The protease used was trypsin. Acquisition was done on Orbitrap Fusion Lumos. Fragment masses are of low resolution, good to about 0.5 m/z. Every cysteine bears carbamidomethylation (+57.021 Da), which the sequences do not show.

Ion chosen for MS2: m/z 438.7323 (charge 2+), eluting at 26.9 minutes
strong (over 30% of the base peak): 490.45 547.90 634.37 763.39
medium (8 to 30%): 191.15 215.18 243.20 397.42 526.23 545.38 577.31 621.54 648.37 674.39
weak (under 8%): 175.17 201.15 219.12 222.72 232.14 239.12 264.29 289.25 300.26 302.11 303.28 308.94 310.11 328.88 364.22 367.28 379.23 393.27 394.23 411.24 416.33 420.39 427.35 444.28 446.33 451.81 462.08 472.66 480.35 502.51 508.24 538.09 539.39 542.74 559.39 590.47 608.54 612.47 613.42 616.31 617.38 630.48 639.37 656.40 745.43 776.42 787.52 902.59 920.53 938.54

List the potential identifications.
IEGPTFGR
Confidence: confident

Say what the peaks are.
{"y1+": 175.17, "y2+": 232.14, "y5+": 577.31, "y6+": 634.37, "y7+": 763.39, "b2+": 243.20, "b3+": 300.26, "b4+": 397.42, "y5-H2O+": 559.39, "y6-H2O+": 616.31, "y7-H2O+": 745.43, "a7+": 674.39, "a2+ or y2-NH3+": 215.18}

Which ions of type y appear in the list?
y1, y2, y5, y6 and y7.

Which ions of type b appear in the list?
b2, b3 and b4.

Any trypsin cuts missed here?
No missed sites.